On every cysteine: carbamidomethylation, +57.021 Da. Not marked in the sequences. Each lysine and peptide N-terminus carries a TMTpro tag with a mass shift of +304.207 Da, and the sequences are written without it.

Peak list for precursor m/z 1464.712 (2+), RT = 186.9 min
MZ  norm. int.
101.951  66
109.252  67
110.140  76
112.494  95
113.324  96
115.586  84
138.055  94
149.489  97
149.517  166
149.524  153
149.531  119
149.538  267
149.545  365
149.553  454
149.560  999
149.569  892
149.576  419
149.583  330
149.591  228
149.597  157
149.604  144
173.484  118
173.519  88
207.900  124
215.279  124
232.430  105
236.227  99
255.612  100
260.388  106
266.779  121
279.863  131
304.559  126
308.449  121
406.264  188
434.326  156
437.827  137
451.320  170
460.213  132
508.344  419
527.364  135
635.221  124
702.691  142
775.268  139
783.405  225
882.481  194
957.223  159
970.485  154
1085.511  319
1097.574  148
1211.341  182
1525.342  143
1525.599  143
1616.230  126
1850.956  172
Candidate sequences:
1. TGGTYGEDLGADYNLSQVCDGK [90%]
PTMs: only the fixed ones
Backbone bonds with an ion: 8 of 21
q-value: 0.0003
Protein: Fatty acid synthase (Fasn, P19096)
Taxon: Mus musculus
Measured neutral mass: 2927.409 Da
Residues whose order the peaks leave open: G2-E7, L9-L15, S16-Q17, C19-D20
Matched peaks: 508.344 y2, 1085.511 b8, 783.405 y4, 882.481 y5, 406.264 b1, 451.320 y1, 970.485 b7, 1097.574 y7

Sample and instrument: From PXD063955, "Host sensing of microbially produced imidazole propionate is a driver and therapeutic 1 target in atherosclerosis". Sample from Mus musculus. Protein cleavage by trypsin. Instrument used: Orbitrap Fusion. Fragmentation used: HCD.